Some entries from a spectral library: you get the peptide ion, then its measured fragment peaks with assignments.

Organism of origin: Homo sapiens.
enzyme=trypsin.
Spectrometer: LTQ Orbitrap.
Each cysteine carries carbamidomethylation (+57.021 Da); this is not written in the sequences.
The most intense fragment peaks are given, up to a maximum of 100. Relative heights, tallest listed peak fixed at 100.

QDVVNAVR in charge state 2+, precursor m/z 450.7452
558.333(100) y5 / 459.262(76) y4 / 657.396(65) y6 / 441.741(54) parent-H2O^2+ / 432.184(29) / 772.420(27) y7 / 251.052(26) / 175.100(25) / 72.099(20) / 210.950(19) /
129.098(17) / 610.275(17) b6-NH3 / 345.215(16) y3 / 86.097(16) / 362.023(16) / 208.955(16) / 447.345(15) / 99.000(13) / 364.023(11) / 84.075(10) /
226.091(10) / 244.101(9) / 136.086(9) / 101.049(8) / 322.899(8) / 198.097(8) / 417.246(8) / 70.050(8) / 143.100(7) / 359.200(7) /
366.650(7) / 395.099(7) / 274.200(7) / 147.098(6) / 120.104(6) / 337.100(6) / 285.150(6) internal-VNA / 187.150(5) / 248.150(5) / 331.200(5) /
110.050(5) / 240.147(5) / 281.100(4) / 171.126(4) / 158.100(4) / 216.100(3) a2 / 155.100(2) / 201.110(2) / 214.150(2) / 145.100(2) /
123.100(2) / 127.100(2) / 172.098(2) / 91.050(1) / 102.050(1) / 112.100(1) / 88.050(1) / 131.850(1)
Probability correct: 99%

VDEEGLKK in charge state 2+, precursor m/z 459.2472
818.421(100) y7 / 703.393(34) y6 / 574.349(27) y5 / 445.306(17) y4 / 175.101(17) / 72.100(17) / 129.097(13) / 431.144(12) / 613.341(12) / 275.200(12) y2 /
256.200(11) / 215.100(10) b2 / 187.094(10) / 239.100(9) / 343.197(8) y6-H2O^2+ / 225.051(7) / 299.052(7) / 143.102(7) / 685.383(6) y6-H2O / 556.327(5) y5-H2O /
169.098(5) / 690.336(5) / 271.173(5) / 167.049(4) / 603.340(4) / 245.076(4) internal-DE / 326.203(4) / 544.215(4) / 242.200(3) / 147.100(3) /
284.200(3) / 84.098(3) / 518.416(3) / 388.297(3) y3 / 316.101(2) / 86.099(2) imm L/I / 331.200(2) / 102.050(2) / 368.001(2) / 70.050(2) /
374.108(2) / 258.149(2) / 288.200(1) / 217.098(1) / 139.050(1)
Probability correct: 99%